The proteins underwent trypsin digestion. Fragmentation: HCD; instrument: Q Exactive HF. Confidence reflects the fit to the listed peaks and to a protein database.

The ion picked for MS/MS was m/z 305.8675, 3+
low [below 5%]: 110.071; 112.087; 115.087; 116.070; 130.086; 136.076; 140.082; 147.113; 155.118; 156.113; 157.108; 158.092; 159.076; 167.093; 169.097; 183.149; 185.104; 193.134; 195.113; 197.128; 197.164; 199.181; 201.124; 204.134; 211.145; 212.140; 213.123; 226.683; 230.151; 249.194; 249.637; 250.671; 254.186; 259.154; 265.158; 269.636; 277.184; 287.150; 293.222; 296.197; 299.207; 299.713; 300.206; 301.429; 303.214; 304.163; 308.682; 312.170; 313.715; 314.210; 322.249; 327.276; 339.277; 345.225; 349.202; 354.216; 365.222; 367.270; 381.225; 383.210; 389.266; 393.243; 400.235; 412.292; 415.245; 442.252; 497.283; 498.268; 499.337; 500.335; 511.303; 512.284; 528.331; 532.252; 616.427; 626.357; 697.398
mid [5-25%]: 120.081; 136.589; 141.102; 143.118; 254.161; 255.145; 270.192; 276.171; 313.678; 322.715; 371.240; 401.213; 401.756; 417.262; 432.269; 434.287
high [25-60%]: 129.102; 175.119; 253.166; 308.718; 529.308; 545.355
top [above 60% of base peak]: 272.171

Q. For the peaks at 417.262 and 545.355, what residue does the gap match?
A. Observed 128.093, residue mass 128.095, matched to lysine (K).

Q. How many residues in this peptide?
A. 7 residues in total.

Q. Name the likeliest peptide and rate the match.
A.
1) LRFKVPR [very strong]

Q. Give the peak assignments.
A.
* 272.171 = y2
* 175.119 = y1
* 545.355 = b4
* 253.166 = b2-NH3
* 270.192 = b2
* 322.715 = b5++
* 432.269 = internal RFK
* 371.240 = y3
* 255.145 = y2-NH3
* 120.081 = imm(F)
* 276.171 = internal FK
* 401.756 = y6++
* 254.161 = y2-H2O
* 136.589 = y2++
* 417.262 = b3
* 158.092 = y1-NH3
* 389.266 = a3
* 112.087 = imm(R-NH3)
* 157.108 = y1-H2O
* 528.331 = b4-NH3
* 499.337 = y4
* 393.243 = y6-NH3++
* 400.235 = b3-NH3
* 197.128 = internal VP
* 354.216 = y3-NH3